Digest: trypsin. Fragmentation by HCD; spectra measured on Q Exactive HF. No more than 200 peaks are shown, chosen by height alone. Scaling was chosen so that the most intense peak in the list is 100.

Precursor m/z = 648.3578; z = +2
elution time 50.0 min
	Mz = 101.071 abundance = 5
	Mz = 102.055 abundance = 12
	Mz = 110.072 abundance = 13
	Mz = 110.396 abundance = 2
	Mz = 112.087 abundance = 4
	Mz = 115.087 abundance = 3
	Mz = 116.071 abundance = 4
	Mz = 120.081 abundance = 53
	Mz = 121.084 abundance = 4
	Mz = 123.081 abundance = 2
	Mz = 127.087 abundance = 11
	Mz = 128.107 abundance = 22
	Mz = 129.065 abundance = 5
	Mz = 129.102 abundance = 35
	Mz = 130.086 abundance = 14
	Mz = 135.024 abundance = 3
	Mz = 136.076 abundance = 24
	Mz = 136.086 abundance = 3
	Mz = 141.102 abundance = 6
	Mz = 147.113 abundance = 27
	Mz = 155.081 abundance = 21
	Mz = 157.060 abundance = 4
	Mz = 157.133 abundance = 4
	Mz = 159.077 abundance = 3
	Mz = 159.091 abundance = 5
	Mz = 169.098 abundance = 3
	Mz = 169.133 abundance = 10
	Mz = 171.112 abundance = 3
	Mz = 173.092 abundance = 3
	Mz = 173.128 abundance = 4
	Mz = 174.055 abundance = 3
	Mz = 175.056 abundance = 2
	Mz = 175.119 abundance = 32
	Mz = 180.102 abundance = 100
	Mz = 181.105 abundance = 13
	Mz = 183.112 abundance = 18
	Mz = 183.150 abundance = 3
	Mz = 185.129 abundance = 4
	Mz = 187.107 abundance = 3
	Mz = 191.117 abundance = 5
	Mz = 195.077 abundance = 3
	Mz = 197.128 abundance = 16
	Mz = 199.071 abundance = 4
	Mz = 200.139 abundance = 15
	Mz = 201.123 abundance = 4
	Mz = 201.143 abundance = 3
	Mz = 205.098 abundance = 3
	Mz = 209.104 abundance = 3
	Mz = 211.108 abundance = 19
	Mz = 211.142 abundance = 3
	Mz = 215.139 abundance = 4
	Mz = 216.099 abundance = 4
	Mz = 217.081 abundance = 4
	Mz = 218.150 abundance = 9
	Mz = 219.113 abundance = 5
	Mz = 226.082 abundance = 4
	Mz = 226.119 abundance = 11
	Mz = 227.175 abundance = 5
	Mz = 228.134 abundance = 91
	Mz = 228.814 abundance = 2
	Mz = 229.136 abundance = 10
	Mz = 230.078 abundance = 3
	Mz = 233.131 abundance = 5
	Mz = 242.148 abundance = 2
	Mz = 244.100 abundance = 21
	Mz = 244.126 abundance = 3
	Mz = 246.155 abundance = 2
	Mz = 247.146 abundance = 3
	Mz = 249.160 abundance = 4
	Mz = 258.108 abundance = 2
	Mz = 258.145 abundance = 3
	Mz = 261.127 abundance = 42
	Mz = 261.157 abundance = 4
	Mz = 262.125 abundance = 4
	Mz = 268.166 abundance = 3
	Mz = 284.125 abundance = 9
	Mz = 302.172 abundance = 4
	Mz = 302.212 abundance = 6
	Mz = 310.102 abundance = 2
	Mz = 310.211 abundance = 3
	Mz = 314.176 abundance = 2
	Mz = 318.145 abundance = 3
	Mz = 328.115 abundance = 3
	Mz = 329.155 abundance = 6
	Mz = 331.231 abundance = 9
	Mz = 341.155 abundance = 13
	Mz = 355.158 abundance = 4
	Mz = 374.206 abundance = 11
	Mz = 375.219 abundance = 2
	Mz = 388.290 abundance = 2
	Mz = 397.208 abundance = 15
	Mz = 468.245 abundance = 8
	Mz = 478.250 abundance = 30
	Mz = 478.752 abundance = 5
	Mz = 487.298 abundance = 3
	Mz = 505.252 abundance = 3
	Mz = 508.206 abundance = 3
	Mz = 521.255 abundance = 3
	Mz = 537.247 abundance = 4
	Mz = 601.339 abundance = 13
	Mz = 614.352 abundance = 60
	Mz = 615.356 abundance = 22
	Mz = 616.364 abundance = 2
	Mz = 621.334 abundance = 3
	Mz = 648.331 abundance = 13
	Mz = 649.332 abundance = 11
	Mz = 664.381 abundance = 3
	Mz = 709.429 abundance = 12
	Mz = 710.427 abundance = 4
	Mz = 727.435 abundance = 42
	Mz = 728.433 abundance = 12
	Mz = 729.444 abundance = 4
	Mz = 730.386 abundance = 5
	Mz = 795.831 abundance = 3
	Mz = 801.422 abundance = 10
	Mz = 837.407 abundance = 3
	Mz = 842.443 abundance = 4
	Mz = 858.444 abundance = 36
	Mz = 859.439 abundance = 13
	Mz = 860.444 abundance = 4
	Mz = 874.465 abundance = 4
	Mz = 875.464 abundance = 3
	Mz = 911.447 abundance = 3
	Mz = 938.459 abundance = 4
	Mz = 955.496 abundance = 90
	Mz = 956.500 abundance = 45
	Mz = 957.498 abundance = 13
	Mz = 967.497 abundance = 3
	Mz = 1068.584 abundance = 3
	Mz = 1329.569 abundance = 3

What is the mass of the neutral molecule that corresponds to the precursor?
Result 1294.701 Da; calc: (m/z − 1.00728) × 2.

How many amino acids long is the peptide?
Number of residues: 12.

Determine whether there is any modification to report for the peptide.
Negative.

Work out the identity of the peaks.
y1 = 175.119, y2 = 246.155, y4 = 487.298, y5 = 601.339, y6 = 730.386, y7 = 801.422, y8 = 858.444, y9 = 955.496, y9 2+ = 478.250, y10 = 1068.584, b2 = 228.134, y9-NH3 = 938.459, b2-NH3 = 211.108, a2 = 200.139, PGA internal = 226.119, GAE internal = 258.108, LPG internal = 268.166, Imm-Q = 101.071, Imm-E = 102.055, Imm-R-NH3 = 112.087, a2 13C = 201.143, b2 13C = 229.136, y9 2+ 13C = 478.752, y9 13C = 956.500, y9 13C2 = 957.498

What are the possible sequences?
#1 LNLPGAENLQAR - 99%

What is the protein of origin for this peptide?
Clathrin heavy chain linker core motif domain-containing protein (PTTT1_LOCUS16091, A0A8J9S407), residues 341 to 352.

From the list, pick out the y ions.
y1, y2, y4, y5, y6, y7, y8, y9 and y10.

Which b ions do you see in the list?
b2.